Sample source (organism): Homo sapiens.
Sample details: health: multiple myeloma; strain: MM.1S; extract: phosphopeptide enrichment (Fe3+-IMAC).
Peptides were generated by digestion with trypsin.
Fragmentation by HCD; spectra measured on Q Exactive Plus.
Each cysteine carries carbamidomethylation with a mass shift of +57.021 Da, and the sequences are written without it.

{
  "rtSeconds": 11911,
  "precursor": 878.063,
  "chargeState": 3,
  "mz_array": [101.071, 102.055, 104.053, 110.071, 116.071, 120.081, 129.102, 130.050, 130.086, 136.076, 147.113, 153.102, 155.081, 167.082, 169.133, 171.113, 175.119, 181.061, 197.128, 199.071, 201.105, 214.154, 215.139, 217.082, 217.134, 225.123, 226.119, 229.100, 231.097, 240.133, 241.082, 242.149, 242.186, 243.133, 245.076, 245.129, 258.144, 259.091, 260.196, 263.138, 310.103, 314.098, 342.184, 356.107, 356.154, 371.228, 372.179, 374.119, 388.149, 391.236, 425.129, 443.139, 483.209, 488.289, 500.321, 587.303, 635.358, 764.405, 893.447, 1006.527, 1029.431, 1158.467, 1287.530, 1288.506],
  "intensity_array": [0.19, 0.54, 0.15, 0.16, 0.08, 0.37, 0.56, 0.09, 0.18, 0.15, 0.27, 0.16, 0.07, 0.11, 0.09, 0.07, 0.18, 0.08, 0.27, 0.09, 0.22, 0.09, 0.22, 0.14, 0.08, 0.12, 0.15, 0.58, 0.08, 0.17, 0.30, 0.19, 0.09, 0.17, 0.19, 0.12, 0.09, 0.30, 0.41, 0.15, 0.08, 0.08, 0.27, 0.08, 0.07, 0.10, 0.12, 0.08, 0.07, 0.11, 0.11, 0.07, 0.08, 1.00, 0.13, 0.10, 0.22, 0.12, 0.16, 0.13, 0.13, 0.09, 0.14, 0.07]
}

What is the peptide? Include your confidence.
KELSEES[+79.9663]EDEELQLEEFPMLK
Confidence in the match: highly likely
Not ruled out: KELS[+79.9663]EESEDEELQLEEFPMLK - less likely
These differ only in where the modification sits.

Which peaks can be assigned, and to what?
Imm-Q 101.071, Imm-E 102.055, Imm-M 104.053, Imm-F 120.081, y1-18 129.102, y1-17 130.086, y1 147.113, b2-18 240.133, y2-18 242.186, b2 258.144, y2 260.196, internal PML 342.184, internal EDE-18 356.107, b3 371.228, internal EEL 372.179, internal EDE 374.119, y3 391.236, y4 488.289, b5 587.303, y5 635.358, y6 764.405, y7 893.447, y8 1006.527, b9-98 1029.431, b11-98 1287.530